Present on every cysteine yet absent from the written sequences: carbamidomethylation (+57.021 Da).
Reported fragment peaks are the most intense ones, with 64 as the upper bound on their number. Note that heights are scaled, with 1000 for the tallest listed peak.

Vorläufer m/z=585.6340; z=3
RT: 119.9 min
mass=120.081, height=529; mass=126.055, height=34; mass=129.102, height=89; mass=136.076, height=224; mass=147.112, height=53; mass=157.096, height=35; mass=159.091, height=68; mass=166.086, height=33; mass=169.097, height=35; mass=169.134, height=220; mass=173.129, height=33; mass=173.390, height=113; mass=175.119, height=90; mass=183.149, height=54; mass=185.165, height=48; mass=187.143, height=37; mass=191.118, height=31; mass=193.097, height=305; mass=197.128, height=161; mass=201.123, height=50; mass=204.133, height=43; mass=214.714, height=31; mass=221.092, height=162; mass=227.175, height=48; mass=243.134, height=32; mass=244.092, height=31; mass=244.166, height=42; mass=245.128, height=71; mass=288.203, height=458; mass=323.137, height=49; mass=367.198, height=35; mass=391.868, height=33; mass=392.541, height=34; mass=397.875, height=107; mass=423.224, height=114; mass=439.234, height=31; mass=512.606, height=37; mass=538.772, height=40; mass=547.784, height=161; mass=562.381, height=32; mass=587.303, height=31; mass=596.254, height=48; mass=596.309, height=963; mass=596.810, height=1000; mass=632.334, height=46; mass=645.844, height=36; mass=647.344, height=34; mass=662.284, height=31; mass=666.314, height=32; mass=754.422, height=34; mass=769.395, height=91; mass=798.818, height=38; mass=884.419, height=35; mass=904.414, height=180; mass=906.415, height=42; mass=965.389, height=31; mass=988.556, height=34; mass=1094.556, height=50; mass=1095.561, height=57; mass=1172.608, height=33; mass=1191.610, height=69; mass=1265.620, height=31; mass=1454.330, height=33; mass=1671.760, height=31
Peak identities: y1 +R at 175.119 | y2 +L at 288.203 | y5 +TQD at 632.334 | y6 +H at 769.395 | y7 +D at 884.419 | y9 +PI at 1094.556 | y9 2+ at 547.784 | y10 +P at 1191.610 | y10 2+ at 596.309 | y11 2+ +V at 645.844 | b2 +GY at 221.092 | y9-H2O 2+ at 538.772 | y10-H2O 2+ at 587.303 | a2 at 193.097 | int PV-CO at 169.134 | int PV at 197.128 | int QD at 244.092 | int FP at 245.128 | int PPID at 423.224 | immonium F at 120.081 | immonium Y at 136.076 | y10 2+ M+1 at 596.810 | y9 M+1 at 1095.561
Best match: GYFPVPPIDHTQDLR (secure)
Mods: none; Chemical formula: C81H119N21O23; Mass error: +0.8 ppm; Intensity explained: 72%; Bonds covered: 9 of 14; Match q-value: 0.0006; Neutral mass: 1753.880 Da; Residues the ladder does not order: G1-Y2, F3-P4, P7-I8, T11-D13

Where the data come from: Experimental condition: organism: human gut microbiota; material: fecal microbes (stool). Proteins were digested with trypsin. Spectra from Orbitrap Fusion, fragmentation method HCD.